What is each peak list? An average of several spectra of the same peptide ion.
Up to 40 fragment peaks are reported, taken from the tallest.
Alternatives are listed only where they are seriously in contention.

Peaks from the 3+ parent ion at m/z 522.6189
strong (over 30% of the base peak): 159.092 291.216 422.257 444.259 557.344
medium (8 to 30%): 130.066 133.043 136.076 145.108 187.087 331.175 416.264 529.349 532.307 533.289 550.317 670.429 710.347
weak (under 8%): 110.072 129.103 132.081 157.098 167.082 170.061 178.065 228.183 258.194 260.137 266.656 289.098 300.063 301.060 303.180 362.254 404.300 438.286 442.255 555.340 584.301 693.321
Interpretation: (itraq4)-DALLLWC(cam)QMK(itraq4)
Est. probability: 99%
PTMs: an iTRAQ 4-plex tag on the N-terminus, carbamidomethylation on C7 and an iTRAQ 4-plex tag on K10
Share of listed intensity explained: 82%
Explained peaks:
y1+	291.216
y2+	422.257
y3+	550.317
y4+	710.347
b1+	260.137
b2+	331.175
b3+	444.259
b4+	557.344
b5+	670.429
y3-H2O+	532.307
y3-NH3+	533.289
y4-NH3+	693.321
a2+	303.180
a3+	416.264
a4+	529.349
internal-C(cam)Q	289.098
C(cam) immonium	133.043
W immonium	159.092
whole tag	145.108

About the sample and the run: In terms of species, the sample is from Plasmodium falciparum. Fragmentation used: HCD.